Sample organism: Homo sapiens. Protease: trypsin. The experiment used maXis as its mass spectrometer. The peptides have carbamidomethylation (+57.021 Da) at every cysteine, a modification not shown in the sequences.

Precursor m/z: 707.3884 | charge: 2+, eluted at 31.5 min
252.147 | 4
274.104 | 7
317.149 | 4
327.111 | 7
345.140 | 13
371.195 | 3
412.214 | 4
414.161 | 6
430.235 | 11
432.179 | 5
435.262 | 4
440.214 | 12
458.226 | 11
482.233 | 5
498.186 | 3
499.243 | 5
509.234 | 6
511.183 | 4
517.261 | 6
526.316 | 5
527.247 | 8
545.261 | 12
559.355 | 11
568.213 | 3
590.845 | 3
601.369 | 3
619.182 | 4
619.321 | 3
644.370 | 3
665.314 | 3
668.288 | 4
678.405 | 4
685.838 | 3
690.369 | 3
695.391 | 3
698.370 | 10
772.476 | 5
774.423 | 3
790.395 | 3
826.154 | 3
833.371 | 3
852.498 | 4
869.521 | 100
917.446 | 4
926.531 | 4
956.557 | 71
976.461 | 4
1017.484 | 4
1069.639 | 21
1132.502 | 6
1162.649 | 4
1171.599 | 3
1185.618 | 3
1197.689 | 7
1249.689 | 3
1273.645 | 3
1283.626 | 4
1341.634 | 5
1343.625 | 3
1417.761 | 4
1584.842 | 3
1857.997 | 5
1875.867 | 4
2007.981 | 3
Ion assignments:
  559.355 y5
  772.476 y8 +GGV
  869.521 y9 +P
  435.262 y9(2+)
  956.557 y10 +S
  1069.639 y11 +L
  1197.689 y13 +GA
  274.104 b3 +SEG
  345.140 b4 +A
  458.226 b5 +L
  545.261 b6 +S
  852.498 y9-17
  526.316 y11-18(2+)
  590.845 y13-17(2+)
  440.214 b5-18
  527.247 b6-18
  317.149 a4
  517.261 a6
  698.370 prec-18(2+)
  371.195 internal EGAL
Interpretation: SEGALSPGGVASLLR
Chance of being right: 99%
Alternatives: none
Formula: C60H104N18O21 | Calculated mass: 1412.7623 Da | Matched intensity: 65% | Bonds covered: 7 of 14